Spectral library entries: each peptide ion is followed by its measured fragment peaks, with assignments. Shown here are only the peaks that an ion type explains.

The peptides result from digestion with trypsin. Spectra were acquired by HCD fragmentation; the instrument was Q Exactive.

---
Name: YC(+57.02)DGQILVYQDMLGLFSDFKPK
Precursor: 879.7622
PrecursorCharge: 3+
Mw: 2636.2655
mz: [120.08, 129.10, 130.09, 133.04, 136.08, 147.11, 185.16, 186.09, 199.18, 213.16, 226.15, 227.18, 244.09, 244.17, 276.07, 276.17, 292.13, 296.11, 299.17, 301.11, 324.10, 333.09, 372.26, 391.20, 407.16, 414.20, 439.13, 461.14, 497.20, 519.33, 624.21, 634.36, 709.30, 721.39, 737.29, 850.37, 868.46, 949.44, 981.54, 1038.56, 1151.65, 1282.69, 1397.71, 1688.84]
rel_int: [15, 26, 3, 3, 100, 5, 5, 7, 4, 3, 8, 7, 11, 29, 7, 9, 12, 6, 7, 15, 17, 4, 9, 4, 25, 9, 7, 9, 3, 16, 6, 4, 4, 13, 8, 6, 14, 10, 6, 33, 12, 5, 9, 8]
ion: ["immonium F", "y1-H2O", "y1-NH3", "immonium C(cam)", "immonium Y", "y1", "internal-LV-CO", "internal-GQ", "internal-IL-CO", "internal-LV", "y2-H2O", "internal-IL", "internal-QD", "y2", "internal-C(+57.02)D", "internal-FK", "internal-YQ", "a2", "internal-GQI", "internal-DGQ", "b2", "internal-C(+57.02)DG", "y3", "internal-VYQ", "internal-YQD", "internal-DGQI", "b3", "internal-C(+57.02)DGQ", "internal-FSDF", "y4", "b5", "y5", "a6", "y6", "b6", "b7", "y7", "b8", "y8", "y9", "y10", "y11", "y12", "y14"]
Confidence: 0.99

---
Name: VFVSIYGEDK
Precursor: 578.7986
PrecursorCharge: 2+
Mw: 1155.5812
mz: [120.08, 129.10, 130.09, 136.08, 147.11, 169.10, 173.13, 187.11, 201.12, 219.15, 221.09, 244.13, 247.14, 262.14, 334.18, 350.13, 373.17, 391.18, 448.20, 465.16, 611.27, 724.36, 811.38, 910.45, 1057.52]
rel_int: [100, 18, 14, 20, 17, 5, 5, 4, 6, 66, 3, 3, 32, 13, 3, 3, 5, 3, 17, 7, 21, 7, 19, 21, 5]
ion: ["immonium F", "y1-H2O", "y1-NH3", "immonium Y", "y1", "internal-VS-H2O", "internal-SI-CO", "internal-VS", "internal-SI", "a2", "internal-YG", "y2-H2O", "b2", "y2", "internal-FVS", "internal-YGE", "y3-H2O", "y3", "y4", "internal-YGED", "y5", "y6", "y7", "y8", "y9"]
Confidence: 0.99

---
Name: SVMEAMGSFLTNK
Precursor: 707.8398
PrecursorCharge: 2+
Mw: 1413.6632
mz: [120.08, 129.10, 130.09, 147.11, 159.11, 187.11, 233.09, 244.13, 261.09, 261.16, 318.15, 332.13, 362.20, 475.29, 622.36, 766.41, 897.45, 968.49, 1097.53, 1228.57]
rel_int: [26, 53, 37, 55, 100, 54, 26, 7, 50, 22, 12, 36, 39, 16, 14, 43, 33, 35, 21, 13]
ion: ["immonium F", "y1-H2O", "y1-NH3", "y1", "a2", "b2", "internal-ME-CO", "y2-NH3", "internal-ME", "y2", "b3", "internal-MEA", "y3", "y4", "y5", "y7", "y8", "y9", "y10", "y11"]
Confidence: 0.99